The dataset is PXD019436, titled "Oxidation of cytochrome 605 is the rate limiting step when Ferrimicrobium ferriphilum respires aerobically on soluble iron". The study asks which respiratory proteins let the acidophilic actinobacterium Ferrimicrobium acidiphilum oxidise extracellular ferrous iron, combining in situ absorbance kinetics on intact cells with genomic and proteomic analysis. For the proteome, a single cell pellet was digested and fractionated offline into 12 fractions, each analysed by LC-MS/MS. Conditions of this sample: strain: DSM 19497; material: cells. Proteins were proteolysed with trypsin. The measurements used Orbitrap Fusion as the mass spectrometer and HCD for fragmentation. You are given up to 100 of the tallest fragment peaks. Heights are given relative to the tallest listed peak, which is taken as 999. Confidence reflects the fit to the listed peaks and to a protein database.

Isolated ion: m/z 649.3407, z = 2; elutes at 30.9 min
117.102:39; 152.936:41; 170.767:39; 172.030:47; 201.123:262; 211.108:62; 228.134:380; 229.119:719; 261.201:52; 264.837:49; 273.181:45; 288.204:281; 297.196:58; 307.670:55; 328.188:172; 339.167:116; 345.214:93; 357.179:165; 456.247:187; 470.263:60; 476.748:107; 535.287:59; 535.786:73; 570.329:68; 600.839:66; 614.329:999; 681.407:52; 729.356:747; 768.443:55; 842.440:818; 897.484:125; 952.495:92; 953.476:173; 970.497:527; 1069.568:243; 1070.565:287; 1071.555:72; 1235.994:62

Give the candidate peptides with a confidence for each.
VEVQIDPNDLR
Reliability: confident, 99%
Other candidates: none in contention

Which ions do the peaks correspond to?
614.329 (y_5), 842.440 (y_7), 729.356 (y_6), 229.119 (b_2), 970.497 (y_8), 228.134 (int(VQ)), 1070.565 (y_9 isotope), 288.204 (y_2), 201.123 (a_2), 1069.568 (y_9), 456.247 (b_4), 953.476 (y_8-NH3), 328.188 (b_3), 357.179 (int(EVQ)), 339.167 (int(EVQ-H2O)), 476.748 (y_8-H2O^2+), 952.495 (y_8-H2O), 535.786 (y_9^2+ isotope), 211.108 (b_2-H2O), 470.263 (int(EVQI)), 535.287 (y_9^2+), 307.670 (y_5^2+)

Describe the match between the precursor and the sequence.
The error is -0.4 ppm relative to the theoretical m/z of 649.3410.

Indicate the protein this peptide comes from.
Peptide chain release factor 1 (prfA, A0A0D8FWB2), residues 211 to 221.